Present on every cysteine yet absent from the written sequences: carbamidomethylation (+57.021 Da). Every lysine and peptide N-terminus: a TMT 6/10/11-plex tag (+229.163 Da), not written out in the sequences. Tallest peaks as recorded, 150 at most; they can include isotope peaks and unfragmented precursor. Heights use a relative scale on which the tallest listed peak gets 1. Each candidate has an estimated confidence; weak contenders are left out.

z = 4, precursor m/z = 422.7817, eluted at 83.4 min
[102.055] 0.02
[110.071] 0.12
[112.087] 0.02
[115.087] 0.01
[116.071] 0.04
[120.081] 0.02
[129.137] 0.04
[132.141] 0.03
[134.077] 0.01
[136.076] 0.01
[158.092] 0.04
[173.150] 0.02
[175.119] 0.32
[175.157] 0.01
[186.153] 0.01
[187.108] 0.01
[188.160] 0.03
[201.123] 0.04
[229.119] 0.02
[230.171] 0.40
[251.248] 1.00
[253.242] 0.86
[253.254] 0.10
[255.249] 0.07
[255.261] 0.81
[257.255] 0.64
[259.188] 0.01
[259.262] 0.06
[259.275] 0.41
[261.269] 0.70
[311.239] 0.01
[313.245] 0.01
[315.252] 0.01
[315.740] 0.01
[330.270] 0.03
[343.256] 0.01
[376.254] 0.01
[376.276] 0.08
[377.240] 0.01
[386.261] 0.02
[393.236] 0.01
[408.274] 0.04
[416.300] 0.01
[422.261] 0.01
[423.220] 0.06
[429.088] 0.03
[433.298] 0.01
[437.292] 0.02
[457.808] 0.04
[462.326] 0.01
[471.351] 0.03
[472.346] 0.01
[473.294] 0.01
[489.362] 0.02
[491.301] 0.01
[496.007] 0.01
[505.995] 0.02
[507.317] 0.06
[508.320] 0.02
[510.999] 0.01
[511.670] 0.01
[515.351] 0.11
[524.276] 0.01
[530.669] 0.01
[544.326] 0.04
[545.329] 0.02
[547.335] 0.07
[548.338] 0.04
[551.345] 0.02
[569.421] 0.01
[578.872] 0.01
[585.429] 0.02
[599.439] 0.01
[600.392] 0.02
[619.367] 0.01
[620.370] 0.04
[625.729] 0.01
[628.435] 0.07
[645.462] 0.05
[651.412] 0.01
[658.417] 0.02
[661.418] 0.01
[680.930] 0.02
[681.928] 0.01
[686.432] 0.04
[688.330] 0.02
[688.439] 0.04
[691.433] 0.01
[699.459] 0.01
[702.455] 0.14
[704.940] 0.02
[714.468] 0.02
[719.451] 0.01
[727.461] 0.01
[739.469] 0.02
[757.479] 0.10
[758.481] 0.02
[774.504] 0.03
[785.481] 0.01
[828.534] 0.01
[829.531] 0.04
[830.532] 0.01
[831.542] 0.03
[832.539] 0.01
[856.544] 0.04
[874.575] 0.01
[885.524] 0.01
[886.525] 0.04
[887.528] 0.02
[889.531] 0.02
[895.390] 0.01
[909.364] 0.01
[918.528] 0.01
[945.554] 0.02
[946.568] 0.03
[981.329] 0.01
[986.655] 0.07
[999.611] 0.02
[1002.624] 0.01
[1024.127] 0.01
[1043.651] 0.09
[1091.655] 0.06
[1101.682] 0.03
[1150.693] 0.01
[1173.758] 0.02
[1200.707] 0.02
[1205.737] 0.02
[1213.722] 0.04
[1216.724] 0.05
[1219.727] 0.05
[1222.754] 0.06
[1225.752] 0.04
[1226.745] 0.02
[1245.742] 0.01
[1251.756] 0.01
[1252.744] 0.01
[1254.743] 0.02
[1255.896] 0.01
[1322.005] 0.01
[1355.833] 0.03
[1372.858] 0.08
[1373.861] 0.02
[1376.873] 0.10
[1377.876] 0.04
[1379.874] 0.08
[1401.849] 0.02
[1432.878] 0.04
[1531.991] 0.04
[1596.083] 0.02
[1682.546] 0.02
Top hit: KDIVELKR 0.90
PTMs: only the fixed ones
Chemical formula: C68[13C]12H141N16[15N]3O19
Theoretical neutral mass: 1687.0965 Da
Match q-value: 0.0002
Order taken from the database: none
Peak annotations: 230.17 tag ion, 175.12 y1, 702.46 b2, 515.35 y2-NH3, 757.48 y4-NH3, 1043.65 b5, 628.44 y3-NH3, 986.66 y6, 645.46 y3, 408.27 b3 2+, 856.54 y5-NH3, 129.14 tag reporter, 158.09 y1-NH3, 457.81 b4 2+, 1101.68 y7, 774.50 y4, 112.09 imm R-NH3, 102.06 imm E, 551.35 y7 2+, 437.29 y5 2+, 758.48 y4-NH3 isotope, 578.87 b6 2+

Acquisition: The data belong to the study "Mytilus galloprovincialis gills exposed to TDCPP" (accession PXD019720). Source organism: Mytilus galloprovincialis. The sample was digested using trypsin. These spectra were measured on LTQ Orbitrap Elite.